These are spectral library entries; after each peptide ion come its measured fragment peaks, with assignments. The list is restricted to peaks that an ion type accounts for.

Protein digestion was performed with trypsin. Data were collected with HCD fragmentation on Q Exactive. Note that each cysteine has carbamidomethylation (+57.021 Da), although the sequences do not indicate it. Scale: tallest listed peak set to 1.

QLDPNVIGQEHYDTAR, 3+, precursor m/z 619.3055
peak 101.071 0.35 a1;
peak 110.071 0.47 imm. H;
peak 136.075 0.48 imm. Y;
peak 175.119 0.50 y1;
peak 212.103 0.94 internal-PN;
peak 213.086 0.18 internal-DP;
peak 214.154 0.54 a2;
peak 224.139 0.16 b2-H2O;
peak 225.124 0.27 b2-NH3;
peak 242.149 0.21 b2;
peak 311.171 0.56 internal-PNV;
peak 327.129 0.33 internal-DPN;
peak 339.165 0.52 b3-H2O;
peak 347.203 0.43 y3;
peak 381.679 0.09 y6(2+);
peak 426.199 0.16 internal-DPNV;
peak 462.231 0.26 y4;
peak 500.577 0.14 y13(3+);
peak 538.742 0.47 y9(2+);
peak 550.260 0.17 b5-H2O;
peak 595.285 0.45 y10(2+);
peak 613.296 0.17 precursor-H2O(3+);
peak 625.293 0.51 y5;
peak 644.817 0.17 y11(2+);
peak 649.328 0.18 b6-H2O;
peak 750.366 0.29 y13(2+);
peak 762.351 0.49 y6;
peak 891.390 0.31 y7;
peak 1076.473 1.00 y9;
peak 1189.559 0.45 y10
Confidence: 99%

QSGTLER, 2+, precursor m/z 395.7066
peak 101.071 0.33 a1;
peak 102.055 0.16 imm. E;
peak 112.087 0.05 imm. R-NH3;
peak 131.081 0.28 internal-GT-CO;
peak 145.060 0.04 internal-SG;
peak 158.092 0.17 y1-NH3;
peak 159.076 0.15 internal-GT;
peak 175.119 1.00 y1;
peak 187.144 0.16 internal-TL-CO;
peak 197.128 0.05 internal-TL-H2O;
peak 198.087 0.20 b2-H2O;
peak 199.071 0.18 b2-NH3;
peak 215.139 0.04 internal-TL;
peak 216.098 0.23 b2;
peak 279.155 0.15 y5-H2O(2+);
peak 304.160 0.50 y2;
peak 356.156 0.05 b4-H2O;
peak 357.134 0.11 b4-NH3;
peak 386.700 0.80 precursor-H2O(2+);
peak 417.245 0.62 y3;
peak 518.291 0.18 y4;
peak 557.303 0.17 y5-H2O;
peak 575.312 0.77 y5;
peak 644.334 0.08 y6-H2O;
peak 662.342 0.36 y6
Confidence: 99%

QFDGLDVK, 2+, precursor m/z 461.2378
peak 101.071 0.15 a1;
peak 120.081 1.00 imm. F;
peak 129.102 0.53 y1-H2O;
peak 130.086 0.35 y1-NH3;
peak 143.117 0.12 internal-GL-CO;
peak 147.113 0.75 y1;
peak 171.112 0.07 internal-GL;
peak 228.170 0.09 y2-H2O;
peak 246.181 0.70 y2;
peak 248.139 0.12 a2;
peak 258.123 0.10 b2-H2O;
peak 259.106 0.22 b2-NH3;
peak 286.138 0.20 internal-DGL;
peak 320.123 0.04 internal-FDG;
peak 361.210 0.19 y3;
peak 373.148 0.05 b3-H2O;
peak 374.135 0.10 b3-NH3;
peak 401.166 0.21 internal-DGLD;
peak 430.172 0.12 b4-H2O;
peak 431.158 0.05 b4-NH3;
peak 452.232 0.05 precursor-H2O(2+);
peak 531.313 0.27 y5;
peak 543.252 0.09 b5-H2O;
peak 646.340 0.31 y6;
peak 658.282 0.54 b6-H2O;
peak 793.403 0.04 y7
Confidence: 99%

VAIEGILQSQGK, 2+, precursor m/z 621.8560
peak 101.071 0.22 imm. Q;
peak 102.055 0.06 imm. E;
peak 129.102 0.38 y1-H2O;
peak 130.086 0.12 y1-NH3;
peak 143.118 0.53 a2;
peak 147.112 0.29 y1;
peak 157.133 0.23 internal-AI-CO;
peak 171.112 0.68 b2;
peak 185.128 0.17 internal-AI;
peak 186.123 0.05 y2-H2O;
peak 187.071 0.05 internal-EG;
peak 187.108 0.05 y2-NH3;
peak 199.180 0.13 internal-IL-CO;
peak 204.133 0.21 y2;
peak 215.139 0.33 internal-IE-CO;
peak 216.096 0.05 internal-QS;
peak 227.175 0.05 internal-IL;
peak 242.149 0.13 internal-LQ;
peak 243.133 0.32 internal-IE;
peak 284.196 0.22 b3;
peak 300.154 0.27 internal-IEG;
peak 315.167 0.06 y3-NH3;
peak 332.192 0.14 y3;
peak 371.193 0.11 internal-AIEG;
peak 385.244 0.11 a4;
peak 413.238 0.11 b4;
peak 419.224 0.54 y4;
peak 530.259 0.21 y5-NH3;
peak 547.281 0.34 y5;
peak 660.366 0.68 y6;
peak 773.451 0.07 y7;
peak 813.445 0.05 y8-NH3;
peak 830.470 1.00 y8;
peak 941.494 0.18 y9-H2O;
peak 959.510 0.69 y9;
peak 1072.595 0.23 y10
Confidence: 99%

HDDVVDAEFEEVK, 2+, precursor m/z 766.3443
peak 102.055 0.20 imm. E;
peak 110.072 1.00 imm. H;
peak 120.081 0.24 imm. F;
peak 129.102 0.42 y1-H2O;
peak 130.086 0.11 y1-NH3;
peak 147.113 0.27 y1;
peak 246.181 0.17 y2;
peak 253.093 0.36 b2;
peak 350.108 0.08 b3-H2O;
peak 357.215 0.07 y3-H2O;
peak 368.120 0.27 b3;
peak 439.194 0.22 a4;
peak 467.185 0.21 b4;
peak 566.258 0.09 b5;
peak 651.338 0.09 y5;
peak 681.284 0.07 b6;
peak 881.359 0.26 b8;
peak 1065.512 0.09 y9;
peak 1164.569 0.07 y10;
peak 1279.611 0.10 y11;
peak 1286.512 0.09 b11;
peak 1394.616 0.08 y12
Confidence: 90%

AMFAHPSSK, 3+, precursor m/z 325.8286
peak 104.053 0.18 imm. M;
peak 110.071 0.67 imm. H;
peak 120.081 1.00 imm. F;
peak 129.102 0.47 y1-H2O;
peak 130.086 0.21 y1-NH3;
peak 147.112 0.25 y1;
peak 167.081 0.04 internal-PS-H2O;
peak 175.089 0.29 a2;
peak 181.107 0.05 internal-AH-CO;
peak 185.091 0.05 internal-PS;
peak 209.103 0.14 internal-AH;
peak 216.134 0.06 y2-H2O;
peak 234.144 0.16 y2;
peak 235.117 0.14 internal-HP;
peak 278.147 0.10 y5(2+);
peak 321.177 0.10 y3;
peak 356.171 0.18 internal-FAH;
peak 387.199 0.06 y7(2+);
peak 400.217 0.10 y4-H2O;
peak 418.227 0.56 y4;
peak 537.277 0.09 y5-H2O;
peak 555.284 0.06 y5;
peak 626.322 0.10 y6;
peak 773.384 0.04 y7
Confidence: 99%